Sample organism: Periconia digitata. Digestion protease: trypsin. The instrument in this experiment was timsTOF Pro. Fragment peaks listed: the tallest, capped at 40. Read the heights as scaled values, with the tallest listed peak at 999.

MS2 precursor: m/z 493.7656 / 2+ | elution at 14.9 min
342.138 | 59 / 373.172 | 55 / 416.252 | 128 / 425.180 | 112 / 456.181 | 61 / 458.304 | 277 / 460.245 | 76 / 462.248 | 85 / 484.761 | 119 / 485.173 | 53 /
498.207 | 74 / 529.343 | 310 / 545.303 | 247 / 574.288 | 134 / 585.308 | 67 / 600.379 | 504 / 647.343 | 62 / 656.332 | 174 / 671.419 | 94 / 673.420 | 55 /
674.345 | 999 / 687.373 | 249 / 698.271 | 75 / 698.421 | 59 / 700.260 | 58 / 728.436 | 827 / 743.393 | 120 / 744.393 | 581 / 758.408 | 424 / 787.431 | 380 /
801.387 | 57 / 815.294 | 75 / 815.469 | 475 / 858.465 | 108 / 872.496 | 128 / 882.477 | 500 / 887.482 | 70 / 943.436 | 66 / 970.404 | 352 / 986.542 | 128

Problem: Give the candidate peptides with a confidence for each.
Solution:
- NGSGAAAGLLR, 99%

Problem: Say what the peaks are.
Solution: {"y4": 458.304, "p-H2O++": 484.761, "y5": 529.343, "y6": 600.379, "y7": 671.419, "y8": 728.436, "y9": 815.469, "y10": 872.496}

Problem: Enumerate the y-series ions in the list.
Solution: y4, y5, y6, y7, y8, y9 and y10.

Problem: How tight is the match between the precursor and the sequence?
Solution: m/z calculated: 493.7725. Resulting error: -14.0 ppm.

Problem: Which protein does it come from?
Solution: ML-like domain-containing protein (PDIGIT_LOCUS11043, A0A9W4XN02), residues 1234 to 1244.

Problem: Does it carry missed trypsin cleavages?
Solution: No missed sites.